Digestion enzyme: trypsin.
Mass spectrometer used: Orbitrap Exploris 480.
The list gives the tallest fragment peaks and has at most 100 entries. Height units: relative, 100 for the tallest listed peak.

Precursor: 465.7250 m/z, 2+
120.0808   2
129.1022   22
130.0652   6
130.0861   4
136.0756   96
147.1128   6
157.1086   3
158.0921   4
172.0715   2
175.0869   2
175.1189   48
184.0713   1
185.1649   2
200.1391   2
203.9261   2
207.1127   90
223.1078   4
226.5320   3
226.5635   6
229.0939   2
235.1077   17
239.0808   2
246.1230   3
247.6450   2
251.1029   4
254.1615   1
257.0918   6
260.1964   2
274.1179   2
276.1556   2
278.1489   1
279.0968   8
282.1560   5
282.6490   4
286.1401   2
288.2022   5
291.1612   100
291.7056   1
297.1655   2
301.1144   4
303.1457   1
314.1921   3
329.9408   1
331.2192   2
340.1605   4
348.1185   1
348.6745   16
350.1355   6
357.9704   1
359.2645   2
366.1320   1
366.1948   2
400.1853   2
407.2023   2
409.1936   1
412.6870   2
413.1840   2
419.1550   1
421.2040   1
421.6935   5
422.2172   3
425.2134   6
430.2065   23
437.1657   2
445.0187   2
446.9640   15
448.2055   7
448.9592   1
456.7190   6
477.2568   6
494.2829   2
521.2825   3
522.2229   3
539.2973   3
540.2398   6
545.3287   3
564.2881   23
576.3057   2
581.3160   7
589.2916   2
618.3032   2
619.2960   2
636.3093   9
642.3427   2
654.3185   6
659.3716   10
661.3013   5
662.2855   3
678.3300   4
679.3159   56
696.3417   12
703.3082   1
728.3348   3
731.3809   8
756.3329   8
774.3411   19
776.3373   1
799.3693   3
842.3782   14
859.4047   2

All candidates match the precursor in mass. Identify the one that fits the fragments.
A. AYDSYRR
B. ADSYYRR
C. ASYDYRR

A

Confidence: confident
Peak labels: y4²⁺ = 291.1612, immonium Y = 136.0756, a2 = 207.1127, y5-NH3 = 679.3159, y1 = 175.1189, y4-NH3 = 564.2881, y6²⁺ = 430.2065, b2 = 235.1077, y5²⁺ = 348.6745, y6-NH3 = 842.3782, y5 = 696.3417, int(YD) = 279.0968, b6 = 756.3329, y4 = 581.3160, precursor-H2O²⁺ = 456.7190, y3-NH3 = 477.2568, b3 = 350.1355, y4-H2O²⁺ = 282.1560, y6-NH3²⁺ = 421.6935, y5-NH3²⁺ = 340.1605, y4-NH3²⁺ = 282.6490, y5-H2O = 678.3300, int(SY) = 251.1029, int(SY-CO) = 223.1078, y1-NH3 = 158.0921, y2-NH3 = 314.1921, a6 = 728.3348, y1-H2O = 157.1086, y3 = 494.2829, int(SYR) = 407.2023, y2 = 331.2192, b4 = 437.1657, y6 = 859.4047, int(YDS-H2O) = 348.1185, int(YDS) = 366.1320, b4-H2O = 419.1550, y6-H2O²⁺ = 421.2040